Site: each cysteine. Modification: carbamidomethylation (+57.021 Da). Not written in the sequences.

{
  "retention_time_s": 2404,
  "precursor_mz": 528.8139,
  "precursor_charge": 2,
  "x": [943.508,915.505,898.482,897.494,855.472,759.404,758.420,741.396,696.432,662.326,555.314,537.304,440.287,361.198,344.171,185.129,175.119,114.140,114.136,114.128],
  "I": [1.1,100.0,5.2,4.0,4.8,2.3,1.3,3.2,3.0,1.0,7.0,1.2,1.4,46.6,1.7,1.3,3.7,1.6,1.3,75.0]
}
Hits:
1. [+28.0313]-IPK[+28.0313]SVDWR, very likely, 90%
Elemental formula: C50H81N13O12
Monoisotopic mass: 1055.6128 Da
Matched intensity: 94%
Taxon: Mus musculus
Precursor neutral mass: 1055.613 Da
Order taken from the database: P2-K3, S4-D6
Assignments:
175.119 y1
361.198 y2
662.326 y5
915.505 y7
696.432 b6
344.171 y2-17
897.494 y7-18
898.482 y7-17
114.128 a1
440.287 int(PK[+28.0313]SV)
555.314 int(PK[+28.0313]SVD)
741.396 int(PK[+28.0313]SVDW)

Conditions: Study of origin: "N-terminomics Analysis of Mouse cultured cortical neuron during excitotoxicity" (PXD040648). Taxonomy: Mus musculus. The study asks which neuronal proteins are proteolytically processed during glutamate-induced excitotoxicity, using N-terminomics (TAILS) on cultured mouse cortical neurons. Untreated neurons and neurons treated with 100 µM glutamate, with or without 20 µM calpeptin, for 30 or 240 min were differentially dimethyl-labelled and combined 1:1, in three biological replicates. These runs appear to be fractions of a calpeptin plus glutamate, 240 min, replicate 3 mix. Conditions of this sample: strain: C57BL/6; material: primary cortical neurons (embryonic, 7 days in vitro); medium: neurobasal medium with B27; extract: N-terminal peptide enrichment (TAILS); fraction: fraction 2. The protein sample was treated with trypsin for digestion. Mass spectrometer LTQ Orbitrap, fragmentation HCD.